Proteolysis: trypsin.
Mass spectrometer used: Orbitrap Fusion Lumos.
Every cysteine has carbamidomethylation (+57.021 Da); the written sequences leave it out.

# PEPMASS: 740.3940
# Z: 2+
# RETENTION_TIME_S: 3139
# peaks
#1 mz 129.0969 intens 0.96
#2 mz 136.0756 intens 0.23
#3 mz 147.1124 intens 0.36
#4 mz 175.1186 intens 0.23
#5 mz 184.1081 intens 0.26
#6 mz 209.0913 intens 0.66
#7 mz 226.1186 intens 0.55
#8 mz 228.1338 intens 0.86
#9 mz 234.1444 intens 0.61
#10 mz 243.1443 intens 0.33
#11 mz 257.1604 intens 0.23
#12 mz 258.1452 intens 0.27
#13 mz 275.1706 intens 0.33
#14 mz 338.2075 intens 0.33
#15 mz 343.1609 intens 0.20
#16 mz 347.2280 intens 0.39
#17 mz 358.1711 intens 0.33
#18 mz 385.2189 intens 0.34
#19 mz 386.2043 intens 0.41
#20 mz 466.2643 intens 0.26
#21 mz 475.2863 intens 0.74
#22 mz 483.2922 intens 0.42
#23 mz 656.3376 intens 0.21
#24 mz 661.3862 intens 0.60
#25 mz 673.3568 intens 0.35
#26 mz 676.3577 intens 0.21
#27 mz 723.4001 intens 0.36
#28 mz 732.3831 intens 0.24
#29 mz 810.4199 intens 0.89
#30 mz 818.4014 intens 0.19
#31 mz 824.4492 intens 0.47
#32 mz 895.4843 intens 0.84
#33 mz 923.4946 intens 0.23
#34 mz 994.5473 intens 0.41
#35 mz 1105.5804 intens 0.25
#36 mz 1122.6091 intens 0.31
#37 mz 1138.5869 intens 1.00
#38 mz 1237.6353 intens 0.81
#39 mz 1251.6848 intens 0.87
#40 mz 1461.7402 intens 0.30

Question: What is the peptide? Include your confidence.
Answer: {"NKDQVAYSVGALSK": "99%"}

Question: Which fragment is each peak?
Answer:
y9	895.4843
y12	1237.6353
y5	475.2863
y2	234.1444
y7	661.3862
b2-NH3	226.1186
y8	824.4492
y10	994.5473
y3	347.2280
y1	147.1124
b2	243.1443
b3	358.1711
y11	1122.6091
y11-NH3	1105.5804
imm(Y)	136.0756
b6	656.3376
int. DQV	343.1609
Further peaks fit a co-eluting peptide: VQISQLHQEIQR/2 at m/z 739.91, with y1 175.1186, b2 228.1338, y5 673.3568, y6 810.4199, y9 1138.5869, y10 1251.6848